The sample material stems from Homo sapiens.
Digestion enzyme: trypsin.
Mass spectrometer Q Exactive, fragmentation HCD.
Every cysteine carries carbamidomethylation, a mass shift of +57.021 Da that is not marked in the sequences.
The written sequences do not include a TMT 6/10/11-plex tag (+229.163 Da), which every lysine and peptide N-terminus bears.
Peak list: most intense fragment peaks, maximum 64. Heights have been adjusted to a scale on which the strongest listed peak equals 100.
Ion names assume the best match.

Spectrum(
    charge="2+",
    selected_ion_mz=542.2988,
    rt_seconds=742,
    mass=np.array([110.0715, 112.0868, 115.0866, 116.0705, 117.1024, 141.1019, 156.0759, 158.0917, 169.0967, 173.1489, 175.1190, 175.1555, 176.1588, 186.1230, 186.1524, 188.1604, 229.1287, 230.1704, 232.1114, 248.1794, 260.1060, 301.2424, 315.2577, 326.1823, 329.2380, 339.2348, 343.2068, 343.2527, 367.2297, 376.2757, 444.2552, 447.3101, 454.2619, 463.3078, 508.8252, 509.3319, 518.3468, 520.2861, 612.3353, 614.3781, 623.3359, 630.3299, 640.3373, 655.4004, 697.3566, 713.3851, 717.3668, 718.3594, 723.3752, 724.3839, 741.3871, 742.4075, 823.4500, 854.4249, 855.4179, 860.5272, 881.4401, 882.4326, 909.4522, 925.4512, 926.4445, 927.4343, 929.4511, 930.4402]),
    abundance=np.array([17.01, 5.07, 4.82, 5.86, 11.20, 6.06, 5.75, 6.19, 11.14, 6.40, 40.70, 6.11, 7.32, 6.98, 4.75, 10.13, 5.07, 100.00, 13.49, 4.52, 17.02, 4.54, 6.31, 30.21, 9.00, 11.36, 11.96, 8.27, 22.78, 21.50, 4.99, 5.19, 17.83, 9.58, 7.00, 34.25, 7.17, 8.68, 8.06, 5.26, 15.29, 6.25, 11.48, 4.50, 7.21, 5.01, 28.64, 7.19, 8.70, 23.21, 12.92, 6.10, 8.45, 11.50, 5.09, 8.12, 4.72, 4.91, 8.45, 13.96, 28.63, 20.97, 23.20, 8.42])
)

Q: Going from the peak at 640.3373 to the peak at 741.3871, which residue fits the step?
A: Taking the difference yields 101.0498, in agreement with threonine (T), residue mass 101.0477.

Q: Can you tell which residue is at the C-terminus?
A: Arginine, written R.

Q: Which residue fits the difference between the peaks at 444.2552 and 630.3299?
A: The separation is 186.0747, consistent with tryptophan (W) at residue mass 186.0793.

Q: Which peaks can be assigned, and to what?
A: 175.12 is y(1), 343.21 is y(3), 444.26 is y(4), 630.33 is y(5), 717.37 is y(6), 367.23 is b(1), 454.26 is b(2), 640.34 is b(3), 741.39 is b(4), 158.09 is y(1)-NH3, 229.13 is y(2)-NH3, 326.18 is y(3)-NH3, 723.38 is b(4)-H2O, 339.23 is a(1), 612.34 is a(3), 110.07 is imm. H, 112.09 is imm. R-NH3, 230.17 is tag ion

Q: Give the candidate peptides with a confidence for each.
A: HSWTPAR
Confidence: high, 98%

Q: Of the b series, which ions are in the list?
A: b1, b2, b3 and b4.

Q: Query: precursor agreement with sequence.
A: The calculated value is m/z 542.2985, and the resulting error is +0.6 ppm.

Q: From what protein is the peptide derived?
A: Immunoglobulin lambda variable 7-43 (IGLV7-43, P04211), residues 76 to 82 (shared; other genes: 1).

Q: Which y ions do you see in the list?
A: y1, y3, y4, y5 and y6.